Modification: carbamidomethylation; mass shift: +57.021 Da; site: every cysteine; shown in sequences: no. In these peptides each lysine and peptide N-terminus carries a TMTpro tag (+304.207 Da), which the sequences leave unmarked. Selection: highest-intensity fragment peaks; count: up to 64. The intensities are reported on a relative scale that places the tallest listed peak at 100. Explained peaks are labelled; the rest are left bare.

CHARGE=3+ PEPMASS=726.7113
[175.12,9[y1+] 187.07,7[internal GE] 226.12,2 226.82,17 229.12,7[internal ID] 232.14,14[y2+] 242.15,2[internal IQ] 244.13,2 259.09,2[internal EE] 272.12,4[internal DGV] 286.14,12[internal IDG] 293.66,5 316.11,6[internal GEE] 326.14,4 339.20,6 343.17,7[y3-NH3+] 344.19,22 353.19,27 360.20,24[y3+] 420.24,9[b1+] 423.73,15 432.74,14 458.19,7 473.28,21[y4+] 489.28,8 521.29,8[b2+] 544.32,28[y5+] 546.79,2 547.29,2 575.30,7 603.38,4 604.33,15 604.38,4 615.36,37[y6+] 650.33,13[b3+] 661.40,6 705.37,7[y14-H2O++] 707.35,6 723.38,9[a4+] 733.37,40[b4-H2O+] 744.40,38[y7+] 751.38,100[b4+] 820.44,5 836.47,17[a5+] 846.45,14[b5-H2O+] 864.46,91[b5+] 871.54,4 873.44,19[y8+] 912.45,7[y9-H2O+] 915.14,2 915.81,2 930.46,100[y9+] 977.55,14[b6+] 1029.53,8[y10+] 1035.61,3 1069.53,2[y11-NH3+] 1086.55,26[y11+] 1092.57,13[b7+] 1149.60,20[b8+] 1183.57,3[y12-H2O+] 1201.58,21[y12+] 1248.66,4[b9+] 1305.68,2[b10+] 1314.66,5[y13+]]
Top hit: DTT(fo)TIIDGVGEEAAIQGR
Assignment confidence: 0.45
Also possible: DTTT(fo)IIDGVGEEAAIQGR 0.45

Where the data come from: The enzyme used for digestion was trypsin. Run on Orbitrap Fusion Lumos.